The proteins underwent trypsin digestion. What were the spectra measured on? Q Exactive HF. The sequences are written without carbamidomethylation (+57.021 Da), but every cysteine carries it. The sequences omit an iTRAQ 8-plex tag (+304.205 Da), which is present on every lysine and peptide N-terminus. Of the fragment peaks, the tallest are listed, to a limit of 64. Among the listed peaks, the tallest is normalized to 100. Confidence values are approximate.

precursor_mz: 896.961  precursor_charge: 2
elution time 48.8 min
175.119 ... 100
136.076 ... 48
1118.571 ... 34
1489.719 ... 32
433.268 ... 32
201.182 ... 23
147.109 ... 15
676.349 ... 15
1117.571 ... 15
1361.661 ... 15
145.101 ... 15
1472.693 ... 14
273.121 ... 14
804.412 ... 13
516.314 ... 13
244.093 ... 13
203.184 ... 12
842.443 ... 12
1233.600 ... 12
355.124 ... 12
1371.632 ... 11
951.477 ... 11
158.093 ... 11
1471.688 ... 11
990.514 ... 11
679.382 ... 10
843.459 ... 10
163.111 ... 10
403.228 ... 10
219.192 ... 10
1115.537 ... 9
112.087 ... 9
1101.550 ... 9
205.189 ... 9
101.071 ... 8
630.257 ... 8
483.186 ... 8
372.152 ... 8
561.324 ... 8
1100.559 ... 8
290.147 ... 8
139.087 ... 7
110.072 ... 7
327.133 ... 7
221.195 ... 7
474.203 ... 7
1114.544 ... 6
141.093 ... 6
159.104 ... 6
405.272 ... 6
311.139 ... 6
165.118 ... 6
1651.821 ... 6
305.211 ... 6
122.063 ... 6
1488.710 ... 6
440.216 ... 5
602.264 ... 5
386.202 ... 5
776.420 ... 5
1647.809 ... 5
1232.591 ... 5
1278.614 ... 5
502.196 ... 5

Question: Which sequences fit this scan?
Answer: QQDQFYYLLDR 0.99

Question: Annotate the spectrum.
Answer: 101.071 = imm Q; 112.087 = imm R-NH3; 136.076 = imm Y; 158.093 = y1-NH3; 175.119 = y1; 244.093 = int. QD; 273.121 = y2-NH3; 290.147 = y2; 305.211 = whole tag; 311.139 = int. FY; 327.133 = int. YY; 372.152 = int. QDQ; 386.202 = y3-NH3; 403.228 = y3; 405.272 = a1; 433.268 = b1; 440.216 = int. YYL; 474.203 = int. FYY; 516.314 = y4; 561.324 = b2; 676.349 = b3; 679.382 = y5; 776.420 = a4; 804.412 = b4; 842.443 = y6; 951.477 = b5; 1100.559 = y8-NH3; 1114.544 = b6; 1117.571 = y8; 1232.591 = y9

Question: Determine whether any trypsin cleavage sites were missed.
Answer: It has none.